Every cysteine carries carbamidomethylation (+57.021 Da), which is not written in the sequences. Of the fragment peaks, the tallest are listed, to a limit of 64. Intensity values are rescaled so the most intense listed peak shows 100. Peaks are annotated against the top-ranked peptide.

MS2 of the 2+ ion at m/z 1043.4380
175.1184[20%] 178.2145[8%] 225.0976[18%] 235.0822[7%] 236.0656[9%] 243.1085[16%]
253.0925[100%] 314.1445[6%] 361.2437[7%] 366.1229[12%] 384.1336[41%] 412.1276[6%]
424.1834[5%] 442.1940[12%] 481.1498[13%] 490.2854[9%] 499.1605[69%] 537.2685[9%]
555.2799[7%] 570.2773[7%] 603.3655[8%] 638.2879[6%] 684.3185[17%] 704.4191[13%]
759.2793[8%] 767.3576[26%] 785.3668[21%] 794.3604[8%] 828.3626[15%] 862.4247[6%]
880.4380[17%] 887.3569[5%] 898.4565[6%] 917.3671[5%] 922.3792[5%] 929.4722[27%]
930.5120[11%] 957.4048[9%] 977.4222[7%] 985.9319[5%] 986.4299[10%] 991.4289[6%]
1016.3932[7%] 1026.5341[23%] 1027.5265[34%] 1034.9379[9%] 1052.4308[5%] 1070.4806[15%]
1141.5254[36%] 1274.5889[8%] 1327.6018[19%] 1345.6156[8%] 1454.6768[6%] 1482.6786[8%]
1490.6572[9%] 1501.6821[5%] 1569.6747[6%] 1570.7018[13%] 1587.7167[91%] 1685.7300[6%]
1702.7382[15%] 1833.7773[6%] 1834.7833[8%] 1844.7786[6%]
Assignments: 243.1085 [y2], 314.1445 [y3], 828.3626 [y7], 957.4048 [y8], 1070.4806 [y9], 1141.5254 [y10], 1327.6018 [y11], 1490.6572 [y12], 1587.7167 [y13], 794.3604 [y13++], 1702.7382 [y14], 1833.7773 [y15], 985.9319 [y16++], 253.0925 [b2], 384.1336 [b3], 499.1605 [b4], 759.2793 [b6], 1016.3932 [b8], 922.3792 [b15++], 1570.7018 [y13-NH3], 785.3668 [y13-H2O++], 1685.7300 [y14-NH3], 977.4222 [y16-NH3++], 235.0822 [b2-H2O], 366.1229 [b3-H2O], 481.1498 [b4-H2O], 225.0976 [a2], 1034.9379 [prec-NH3++], 986.4299 [y16++ isotope], 1834.7833 [y15 isotope]
Match: DHMDPYWALENRDEAHS
Chance of being right: 0.99
Monoisotopic mass: 2084.8647 Da; Mass error: -1.5 ppm; Matched intensity: 63%; Cleavages seen: 12 of 16; Organism: Homo sapiens; Order not shown by the fragments: N11-E14, H16-S17

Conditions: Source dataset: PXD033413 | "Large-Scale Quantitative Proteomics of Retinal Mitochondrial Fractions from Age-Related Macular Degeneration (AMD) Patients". Sample origin: Homo sapiens. The sample: material: retinal pigment epithelium, organelle-enriched fraction; clinical group: early AMD (Minnesota Grading System stage 2). Proteins were digested with trypsin. What were the spectra measured on? Orbitrap Fusion Lumos.